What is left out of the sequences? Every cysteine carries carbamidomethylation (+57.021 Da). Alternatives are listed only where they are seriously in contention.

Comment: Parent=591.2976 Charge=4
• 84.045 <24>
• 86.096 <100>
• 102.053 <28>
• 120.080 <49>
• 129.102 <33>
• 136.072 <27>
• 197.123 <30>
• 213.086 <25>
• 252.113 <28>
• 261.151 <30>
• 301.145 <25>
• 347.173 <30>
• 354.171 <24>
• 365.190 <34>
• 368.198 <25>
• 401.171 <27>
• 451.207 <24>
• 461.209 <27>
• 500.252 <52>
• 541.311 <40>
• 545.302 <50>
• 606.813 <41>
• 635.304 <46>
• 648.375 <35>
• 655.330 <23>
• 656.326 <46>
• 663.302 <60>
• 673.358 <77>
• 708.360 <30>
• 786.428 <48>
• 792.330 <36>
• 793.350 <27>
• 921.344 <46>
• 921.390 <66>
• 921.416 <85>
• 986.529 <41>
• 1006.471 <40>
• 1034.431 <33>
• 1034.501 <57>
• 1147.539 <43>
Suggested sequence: ERDVYEELLTQAEIQGNINK
Assignment confidence: 0.90
Alternatives: -
Modifications: none; Elemental formula: C101H164N28O37; Theoretical neutral mass: 2361.1812 Da; Precursor error: -8.4 ppm; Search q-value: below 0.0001
Labelled peaks: y2 = 261.15; y5 = 545.30; y6 = 673.36; y7 = 786.43; y9 = 986.53; b3 = 401.17; b4 = 500.25; b5 = 663.30; b7 = 921.39; b7^2 = 461.21; b9 = 1147.54; y1-H2O = 129.10; y6-NH3 = 656.33; a1 = 102.05; E-H2O immonium = 84.05; L/I immonium = 86.10

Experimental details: The sample originates from Homo sapiens. Sample details: strain: 201B7 induced pluripotent stem cell line (passage 32); material: cell lysate tryptic digest. Enzymatic digestion was performed using trypsin. Data were collected on TripleTOF 5600.